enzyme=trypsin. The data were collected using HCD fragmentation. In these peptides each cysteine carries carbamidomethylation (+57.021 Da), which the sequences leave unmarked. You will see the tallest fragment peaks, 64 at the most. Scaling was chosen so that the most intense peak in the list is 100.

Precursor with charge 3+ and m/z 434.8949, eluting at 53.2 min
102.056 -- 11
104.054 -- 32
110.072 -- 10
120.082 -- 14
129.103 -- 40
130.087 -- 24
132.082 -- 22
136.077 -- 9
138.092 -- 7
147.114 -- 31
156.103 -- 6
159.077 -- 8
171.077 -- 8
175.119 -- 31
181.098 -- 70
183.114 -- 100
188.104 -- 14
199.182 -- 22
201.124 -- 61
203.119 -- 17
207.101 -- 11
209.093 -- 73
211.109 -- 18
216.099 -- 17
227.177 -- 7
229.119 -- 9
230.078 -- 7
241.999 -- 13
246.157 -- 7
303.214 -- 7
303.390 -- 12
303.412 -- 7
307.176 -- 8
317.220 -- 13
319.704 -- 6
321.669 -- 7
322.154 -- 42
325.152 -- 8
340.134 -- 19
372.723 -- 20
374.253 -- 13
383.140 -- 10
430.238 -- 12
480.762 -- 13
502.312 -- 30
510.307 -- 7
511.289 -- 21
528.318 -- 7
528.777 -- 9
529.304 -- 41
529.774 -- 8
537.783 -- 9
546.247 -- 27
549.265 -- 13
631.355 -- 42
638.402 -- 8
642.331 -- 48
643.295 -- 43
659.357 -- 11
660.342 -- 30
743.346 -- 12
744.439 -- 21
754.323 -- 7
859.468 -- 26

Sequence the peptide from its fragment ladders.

The precursor m/z of 434.8949 at charge 3+ translates to a neutral mass of 1301.663 Da.

Here is the y series, read from the C-terminus and starting from water plus a proton (19.018):
y1 175.119: +156.101 = R
y2 303.214: +128.095 = K
y3 374.253: +71.039 = A
y4 502.312: +128.059 = Q
y5 631.355: +129.043 = E
y6 744.439: +113.084 = L/I
y7 859.468: +115.029 = D
Whole peptide (MH+) minus the last y ion: 443.20 = a gap, left open

Reading, N- to C-terminus: [443.20]DLEQAKR (unresolved stretches are given as masses). Mass does not tell L from I, so L stands for either.

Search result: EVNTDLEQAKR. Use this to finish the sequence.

The gap of 443.20 is EVNT, calculated 443.202.
Whole peptide: calculated 1301.658 Da, measured 1301.663.

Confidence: 0.99
Fragment matches:
  102.056 a1
  175.119 y1
  201.124 a2
  211.109 b2-H2O
  229.119 b2
  303.214 y2
  307.176 y5-H2O(2+)
  325.152 b3-H2O
  372.723 y6(2+)
  374.253 y3
  430.238 y7(2+)
  480.762 y8(2+)
  502.312 y4
  528.777 y9-H2O(2+)
  537.783 y9(2+)
  631.355 y5
  744.439 y6
  859.468 y7